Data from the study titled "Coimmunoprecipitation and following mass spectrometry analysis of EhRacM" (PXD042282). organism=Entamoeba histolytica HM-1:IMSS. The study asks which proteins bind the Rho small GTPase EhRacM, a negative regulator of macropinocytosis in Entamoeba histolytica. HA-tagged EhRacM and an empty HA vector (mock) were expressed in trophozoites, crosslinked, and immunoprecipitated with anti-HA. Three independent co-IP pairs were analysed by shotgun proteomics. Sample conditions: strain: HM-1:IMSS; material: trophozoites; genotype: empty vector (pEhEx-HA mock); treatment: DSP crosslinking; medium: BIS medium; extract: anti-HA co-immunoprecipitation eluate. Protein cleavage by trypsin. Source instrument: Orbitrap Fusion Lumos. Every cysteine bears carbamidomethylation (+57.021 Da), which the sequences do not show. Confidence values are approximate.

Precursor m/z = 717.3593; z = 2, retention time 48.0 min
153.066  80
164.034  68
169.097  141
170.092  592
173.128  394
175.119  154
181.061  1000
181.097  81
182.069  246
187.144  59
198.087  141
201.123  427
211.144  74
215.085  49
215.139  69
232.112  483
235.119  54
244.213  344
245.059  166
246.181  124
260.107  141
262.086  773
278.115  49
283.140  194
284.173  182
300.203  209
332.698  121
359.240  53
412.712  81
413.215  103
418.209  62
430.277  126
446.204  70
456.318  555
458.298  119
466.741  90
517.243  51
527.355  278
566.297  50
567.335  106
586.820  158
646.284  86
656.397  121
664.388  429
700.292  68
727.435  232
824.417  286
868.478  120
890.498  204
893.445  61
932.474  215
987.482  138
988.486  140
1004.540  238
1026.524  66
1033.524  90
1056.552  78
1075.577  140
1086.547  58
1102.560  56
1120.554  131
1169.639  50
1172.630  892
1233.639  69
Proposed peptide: NM(+15.99)PANYAEAPLVK
Confidence: 0.99
Modified residues: oxidation on M2
Elemental formula: C63H100N16O20S
Monoisotopic mass: 1432.7021 Da
Error: +1.4 ppm
Backbone bonds with an ion: 9 of 12
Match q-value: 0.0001
Taxon: Entamoeba histolytica
Residues the ladder does not order: N1-M2, P10-L11, V12-K13
Peak identities:
153.066  80 [none]
164.034  68 [none]
169.097  141 [none]
170.092  592 [none]
173.128  394 [none]
175.119  154 [none]
181.061  1000 [none]
181.097  81 [none]
182.069  246 [none]
187.144  59 [none]
198.087  141 [b2-CH4SO]
201.123  427 [none]
211.144  74 [none]
215.085  49 [none]
215.139  69 [none]
232.112  483 [none]
235.119  54 [none]
244.213  344 [none]
245.059  166 [b2-NH3]
246.181  124 [y2]
260.107  141 [none]
262.086  773 [b2]
278.115  49 [none]
283.140  194 [internal-PAN]
284.173  182 [none]
300.203  209 [none]
332.698  121 [none]
359.240  53 [none]
412.712  81 [none]
413.215  103 [none]
418.209  62 [none]
430.277  126 [none]
446.204  70 [internal-PANY]
456.318  555 [y4]
458.298  119 [none]
466.741  90 [none]
517.243  51 [internal-PANYA]
527.355  278 [y5]
566.297  50 [none]
567.335  106 [none]
586.820  158 [y11++]
646.284  86 [internal-PANYAE]
656.397  121 [y6]
664.388  429 [none]
700.292  68 [none]
727.435  232 [y7]
824.417  286 [none]
868.478  120 [none]
890.498  204 [y8]
893.445  61 [none]
932.474  215 [none]
987.482  138 [none]
988.486  140 [none]
1004.540  238 [y9]
1026.524  66 [none]
1033.524  90 [none]
1056.552  78 [none]
1075.577  140 [y10]
1086.547  58 [none]
1102.560  56 [none]
1120.554  131 [none]
1169.639  50 [none]
1172.630  892 [y11]
1233.639  69 [none]